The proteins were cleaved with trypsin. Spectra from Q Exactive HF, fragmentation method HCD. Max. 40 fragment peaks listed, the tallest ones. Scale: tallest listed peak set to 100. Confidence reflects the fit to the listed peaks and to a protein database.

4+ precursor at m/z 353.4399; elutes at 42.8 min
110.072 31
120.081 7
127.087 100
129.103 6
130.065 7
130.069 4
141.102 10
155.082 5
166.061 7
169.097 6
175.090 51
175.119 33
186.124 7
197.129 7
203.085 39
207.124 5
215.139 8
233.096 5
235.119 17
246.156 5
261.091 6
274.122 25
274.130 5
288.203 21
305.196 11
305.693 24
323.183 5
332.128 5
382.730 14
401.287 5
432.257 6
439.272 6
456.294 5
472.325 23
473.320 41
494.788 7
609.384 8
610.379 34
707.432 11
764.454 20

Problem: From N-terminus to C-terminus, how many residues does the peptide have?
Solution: The peptide has 12 residues.

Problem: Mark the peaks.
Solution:
- 175.119: y1
- 288.203: y2
- 473.320: y3
- 610.379: y4
- 305.693: y4++
- 707.432: y5
- 764.454: y6
- 382.730: y6++
- 439.272: y7++
- 203.085: b2
- 274.122: b3
- 456.294: y3-NH3
- 494.788: y8-H2O++
- 175.090: a2
- 127.087: int GP-CO
- 155.082: int GP
- 207.124: int PH-CO
- 233.096: int ME-CO
- 235.119: int PH
- 261.091: int ME
- 323.183: int HK[Carbamidomethyl]
- 332.128: int AME
- 110.072: immonium H

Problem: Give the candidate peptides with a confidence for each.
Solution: AMAMELGPHK[Carbamidomethyl]IR
How sure: 85%
Alternative assignments: something unlisted (15%)

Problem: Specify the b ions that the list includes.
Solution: b2 and b3.

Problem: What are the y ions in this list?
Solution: y1, y2, y3, y4, y5, y6 and y7.

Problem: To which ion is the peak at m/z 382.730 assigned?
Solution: You are looking at y6++ at m/z 382.730, which corresponds to the last 6 residues (GPHKIR), charge 2+.

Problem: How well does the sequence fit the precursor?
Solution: Error in ppm: +2.4 (calculated m/z 353.4391).